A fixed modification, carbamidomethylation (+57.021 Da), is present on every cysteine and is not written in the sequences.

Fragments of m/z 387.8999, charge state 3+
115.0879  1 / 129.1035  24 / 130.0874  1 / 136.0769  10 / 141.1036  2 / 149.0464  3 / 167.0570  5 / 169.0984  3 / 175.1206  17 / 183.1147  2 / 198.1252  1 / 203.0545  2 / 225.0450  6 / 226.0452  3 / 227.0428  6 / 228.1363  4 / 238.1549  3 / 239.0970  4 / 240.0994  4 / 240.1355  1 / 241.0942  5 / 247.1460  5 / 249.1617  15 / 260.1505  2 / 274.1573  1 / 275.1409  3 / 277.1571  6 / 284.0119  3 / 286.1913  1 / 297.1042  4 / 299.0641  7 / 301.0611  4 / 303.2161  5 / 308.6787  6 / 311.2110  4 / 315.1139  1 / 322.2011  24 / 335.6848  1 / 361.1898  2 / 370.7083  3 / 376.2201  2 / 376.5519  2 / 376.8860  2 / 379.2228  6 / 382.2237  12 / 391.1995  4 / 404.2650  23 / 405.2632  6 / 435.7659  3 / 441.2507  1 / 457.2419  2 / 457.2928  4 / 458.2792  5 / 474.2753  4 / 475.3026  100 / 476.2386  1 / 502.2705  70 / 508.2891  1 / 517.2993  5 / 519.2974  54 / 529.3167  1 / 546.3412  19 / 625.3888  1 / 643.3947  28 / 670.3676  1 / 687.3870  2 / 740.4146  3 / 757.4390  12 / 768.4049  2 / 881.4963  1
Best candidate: KYINPAATKR
Conf.: high
Molecular formula: C52H88N16O14
Error: +9.7 ppm
Matched intensity: 79%
Bond coverage: 9 of 9
Source protein: RING-type E3 ubiquitin-protein ligase PPIL2 (PPIL2, Q13356)
Protein positions: 482-491
Fragment annotation:
y4	475.30
b4-NH3	502.27
b4	519.30
y6	643.39
y6 2+	322.20
y3	404.27
y5	546.34
y1	175.12
int(YI-CO)	249.16
y7	757.44
parent-NH3 3+	382.22
immonium Y	136.08
y7 2+	379.22
int(YI)	277.16
b5 2+	308.68
y4-NH3	458.28
y2	303.22
y9 2+	517.30
int(YIN)	391.20
y4-H2O	457.29
int(IN)	228.14
b2-NH3	275.14
b7-H2O	740.41
y8 2+	435.77
b7-H2O 2+	370.71
int(PA)	169.10
y4 2+	238.15
int(PA-CO)	141.10
b6	687.39
b4 2+	260.15
b2-H2O	274.16
y2-NH3	286.19
b6-NH3	670.37
b6-NH3 2+	335.68
y5-NH3	529.32
y9-H2O 2+	508.29
y6-H2O	625.39
int(PAA)	240.14

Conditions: Sample: Homo sapiens. Tandem mass spectra were obtained by HCD.